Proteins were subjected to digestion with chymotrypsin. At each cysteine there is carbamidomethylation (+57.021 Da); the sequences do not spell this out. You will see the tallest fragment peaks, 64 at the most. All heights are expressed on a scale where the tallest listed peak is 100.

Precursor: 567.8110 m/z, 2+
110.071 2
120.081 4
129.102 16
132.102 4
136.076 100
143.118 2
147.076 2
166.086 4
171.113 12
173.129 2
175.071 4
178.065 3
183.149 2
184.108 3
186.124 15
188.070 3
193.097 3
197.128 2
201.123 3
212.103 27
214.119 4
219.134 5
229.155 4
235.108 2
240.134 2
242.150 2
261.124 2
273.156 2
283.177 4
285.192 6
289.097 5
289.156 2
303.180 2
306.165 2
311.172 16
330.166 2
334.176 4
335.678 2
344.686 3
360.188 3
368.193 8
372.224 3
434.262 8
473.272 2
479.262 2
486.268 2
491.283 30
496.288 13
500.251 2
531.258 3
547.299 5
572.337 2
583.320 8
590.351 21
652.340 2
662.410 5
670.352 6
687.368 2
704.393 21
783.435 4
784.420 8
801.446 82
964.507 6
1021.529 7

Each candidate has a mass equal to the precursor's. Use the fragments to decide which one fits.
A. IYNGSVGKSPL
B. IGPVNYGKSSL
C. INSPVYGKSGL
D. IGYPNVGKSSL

Answer: D
Totals of matched b and y ions: 3 for A, 8 for B, 2 for C and 12 for D.

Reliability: almost certain, 99%
Fragment ions:
| m/z | ion |
|---|---|
| 136.076 | immonium Y |
| 801.446 | y8 |
| 491.283 | y5 |
| 212.103 | PN internal |
| 590.351 | y6 |
| 704.393 | y7 |
| 311.172 | PNV internal |
| 186.124 | GK internal |
| 496.288 | PNVGK internal |
| 171.113 | b2 |
| 583.320 | PNVGKS internal |
| 784.420 | y8-17 |
| 368.193 | PNVG internal |
| 434.262 | y4 |
| 1021.529 | y10 |
| 964.507 | y9 |
| 285.192 | VGK internal |
| 219.134 | y2 |
| 132.102 | y1 |
| 334.176 | b3 |
| 175.071 | SS internal |
| 214.119 | NV internal |
| 783.435 | y8-18 |
| 201.123 | y2-18 |
| 372.224 | VGKS internal |
| 184.108 | PN-28 internal |
| 360.188 | GKSS internal |
| 687.368 | y7-17 |
| 273.156 | GKS internal |
| 143.118 | a2 |
| 306.165 | y3 |
| 147.076 | SS-28 internal |
| 473.272 | y5-18 |
| 261.124 | YP internal |
| 572.337 | y6-18 |